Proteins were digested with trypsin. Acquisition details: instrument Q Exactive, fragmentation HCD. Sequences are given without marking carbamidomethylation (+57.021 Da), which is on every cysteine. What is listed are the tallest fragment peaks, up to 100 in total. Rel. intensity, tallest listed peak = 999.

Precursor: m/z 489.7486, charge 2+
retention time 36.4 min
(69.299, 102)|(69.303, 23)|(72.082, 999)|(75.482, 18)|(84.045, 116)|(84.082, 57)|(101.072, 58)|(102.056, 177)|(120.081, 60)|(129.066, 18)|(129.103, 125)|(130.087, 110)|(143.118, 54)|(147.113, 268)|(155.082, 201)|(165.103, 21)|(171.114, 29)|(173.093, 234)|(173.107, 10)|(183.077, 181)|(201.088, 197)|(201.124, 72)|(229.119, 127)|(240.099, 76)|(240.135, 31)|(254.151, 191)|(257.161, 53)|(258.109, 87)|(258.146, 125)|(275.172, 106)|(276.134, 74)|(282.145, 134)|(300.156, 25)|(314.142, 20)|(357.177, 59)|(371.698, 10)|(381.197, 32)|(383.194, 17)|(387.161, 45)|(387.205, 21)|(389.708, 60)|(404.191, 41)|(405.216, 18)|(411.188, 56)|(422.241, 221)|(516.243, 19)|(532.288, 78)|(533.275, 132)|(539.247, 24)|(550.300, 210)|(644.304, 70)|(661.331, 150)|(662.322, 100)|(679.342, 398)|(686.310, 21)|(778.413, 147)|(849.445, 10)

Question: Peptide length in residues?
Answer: 8 amino acid residues.

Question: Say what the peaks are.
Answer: 147.113 -> y1 +K, 275.172 -> y2 +Q, 422.241 -> y3 +F, 550.300 -> y4 +Q, 679.342 -> y5 +E, 778.413 -> y6 +V, 389.708 -> y6++, 849.445 -> y7 +A, 201.088 -> b2 +EA, 300.156 -> b3 +V, 129.103 -> y1-H2O, 130.087 -> y1-NH3, 257.161 -> y2-H2O, 258.146 -> y2-NH3, 405.216 -> y3-NH3, 532.288 -> y4-H2O, 533.275 -> y4-NH3, 661.331 -> y5-H2O, 662.322 -> y5-NH3, 381.197 -> y6-NH3++, 183.077 -> b2-H2O, 282.145 -> b3-H2O, 411.188 -> b4-H2O, 539.247 -> b5-H2O, 686.310 -> b6-H2O, 102.056 -> a1, 173.093 -> a2, 143.118 -> internal AV-CO, 171.114 -> internal AV, 201.124 -> internal VE-CO, 229.119 -> internal VE, 240.099 -> internal EQ-H2O, 258.109 -> internal EQ, 276.134 -> internal QF, 357.177 -> internal VEQ, 404.191 -> internal QFQ, 72.082 -> imm V, 84.045 -> imm E-H2O, 84.082 -> imm K-NH3, 101.072 -> imm Q, 120.081 -> imm F

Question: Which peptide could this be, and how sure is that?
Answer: EAVEQFQK
Probability: 99%